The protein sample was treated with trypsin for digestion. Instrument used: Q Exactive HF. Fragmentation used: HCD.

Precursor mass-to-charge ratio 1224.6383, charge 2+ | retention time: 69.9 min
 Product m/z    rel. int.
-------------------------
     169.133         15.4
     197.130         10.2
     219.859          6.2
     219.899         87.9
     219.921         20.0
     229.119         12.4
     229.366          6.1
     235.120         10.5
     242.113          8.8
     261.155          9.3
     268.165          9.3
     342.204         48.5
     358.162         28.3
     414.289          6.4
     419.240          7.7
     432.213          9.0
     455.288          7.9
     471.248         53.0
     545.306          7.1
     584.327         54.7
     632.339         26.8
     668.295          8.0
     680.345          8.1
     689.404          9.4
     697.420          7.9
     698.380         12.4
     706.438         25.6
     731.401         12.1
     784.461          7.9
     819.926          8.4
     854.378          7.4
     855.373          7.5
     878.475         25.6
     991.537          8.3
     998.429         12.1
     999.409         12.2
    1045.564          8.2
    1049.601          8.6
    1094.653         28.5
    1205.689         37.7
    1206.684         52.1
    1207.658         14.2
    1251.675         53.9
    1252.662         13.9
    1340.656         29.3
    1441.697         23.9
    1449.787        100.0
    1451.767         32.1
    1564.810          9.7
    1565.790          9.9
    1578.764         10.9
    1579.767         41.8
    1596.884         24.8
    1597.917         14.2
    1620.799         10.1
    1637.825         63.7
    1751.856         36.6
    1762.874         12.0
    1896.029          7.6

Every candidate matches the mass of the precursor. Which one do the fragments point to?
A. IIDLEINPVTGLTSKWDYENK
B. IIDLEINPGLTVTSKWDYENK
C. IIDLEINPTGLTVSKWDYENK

Answer: A
Matched ions (b and y): 12 for A, 10 for B and 10 for C.

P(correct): 0.98
Matched peaks:
- y2, 261.16
- b3, 342.20
- DLE internal, 358.16
- b4, 455.29
- IDLE internal, 471.25
- b5, 584.33
- y5, 668.30
- b6, 697.42
- y6, 854.38
- y11, 1340.66
- y12, 1441.70
- b14-NH3, 1449.79
- y14-NH3, 1620.80
- y14, 1637.83
- y15, 1751.86
- b17, 1896.03